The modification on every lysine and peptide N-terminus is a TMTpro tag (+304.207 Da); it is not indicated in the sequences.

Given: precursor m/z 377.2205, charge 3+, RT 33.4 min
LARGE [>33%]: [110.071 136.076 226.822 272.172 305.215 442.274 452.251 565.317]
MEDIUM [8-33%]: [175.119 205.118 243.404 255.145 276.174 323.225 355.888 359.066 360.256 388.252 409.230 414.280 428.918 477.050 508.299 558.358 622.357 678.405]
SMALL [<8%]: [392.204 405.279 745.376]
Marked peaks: 175.119 [y(1)], 272.172 [y(2)], 409.230 [y(3)], 205.118 [y(3)²⁺], 508.299 [y(4)], 565.317 [y(5)], 678.405 [y(6)], 452.251 [b(1)], 622.357 [b(3)], 255.145 [y(2)-NH3], 392.204 [y(3)-NH3], 558.358 [b(3)-CH4SO], 355.888 [p-CH4SO³⁺], 110.071 [immonium H], 305.215 [whole tag]
Shortlist:
#1 M[Oxidation]IGVHPR | high, 99%
Modifications: oxidation on M1
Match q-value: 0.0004
Observed mass: 1128.640 Da
Stretches of unproven order: none

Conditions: The sample was digested using trypsin. Spectra were acquired on Orbitrap Fusion Lumos.